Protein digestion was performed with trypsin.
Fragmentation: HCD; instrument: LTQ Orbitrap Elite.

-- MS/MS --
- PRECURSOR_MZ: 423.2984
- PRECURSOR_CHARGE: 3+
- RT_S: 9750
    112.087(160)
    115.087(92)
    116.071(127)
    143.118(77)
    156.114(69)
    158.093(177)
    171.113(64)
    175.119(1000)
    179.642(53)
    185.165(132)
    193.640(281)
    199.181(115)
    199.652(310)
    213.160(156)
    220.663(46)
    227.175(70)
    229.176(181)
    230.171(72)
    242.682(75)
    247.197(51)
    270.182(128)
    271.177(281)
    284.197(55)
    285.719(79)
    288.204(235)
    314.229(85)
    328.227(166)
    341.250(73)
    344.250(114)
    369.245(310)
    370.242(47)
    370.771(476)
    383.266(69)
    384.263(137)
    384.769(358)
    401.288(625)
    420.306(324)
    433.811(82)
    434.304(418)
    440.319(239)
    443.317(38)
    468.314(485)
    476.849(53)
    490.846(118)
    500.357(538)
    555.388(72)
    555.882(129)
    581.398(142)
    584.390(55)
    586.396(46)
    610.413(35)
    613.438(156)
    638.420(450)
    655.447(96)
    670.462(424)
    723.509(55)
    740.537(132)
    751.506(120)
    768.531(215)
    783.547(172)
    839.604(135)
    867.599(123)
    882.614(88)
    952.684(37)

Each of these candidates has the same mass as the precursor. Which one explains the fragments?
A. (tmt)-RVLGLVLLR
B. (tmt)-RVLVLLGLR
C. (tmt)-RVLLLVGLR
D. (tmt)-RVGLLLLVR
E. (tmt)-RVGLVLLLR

The answer is (tmt)-RVLGLVLLR, option A. b and y ions matched: 16 for A, 7 for B, 7 for C, 10 for D and 12 for E.

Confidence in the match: 99%
Annotation: 112.087 Imm-R-NH3; 143.118 internal LG-CO; 158.093 y(1)-NH3+; 171.113 internal LG; 175.119 y(1)+; 185.165 internal VL-CO; 193.640 b(1)++; 199.181 internal LL-CO; 213.160 internal VL; 227.175 internal LL; 230.171 whole tag; 270.182 internal VLG; 271.177 y(2)-NH3+; 284.197 internal LGL; 288.204 y(2)+; 328.227 b(4)++; 383.266 internal VLGL; 384.263 y(3)-NH3+; 384.769 b(5)++; 401.288 y(3)+; 434.304 b(6)++; 468.314 b(2)-NH3+; 490.846 b(7)++; 500.357 y(4)+; 581.398 b(3)-NH3+; 613.438 y(5)+; 638.420 b(4)-NH3+; 655.447 b(4)+; 670.462 y(6)+; 740.537 a(5)+; 751.506 b(5)-NH3+; 768.531 b(5)+; 783.547 y(7)+; 839.604 a(6)+; 867.599 b(6)+; 882.614 y(8)+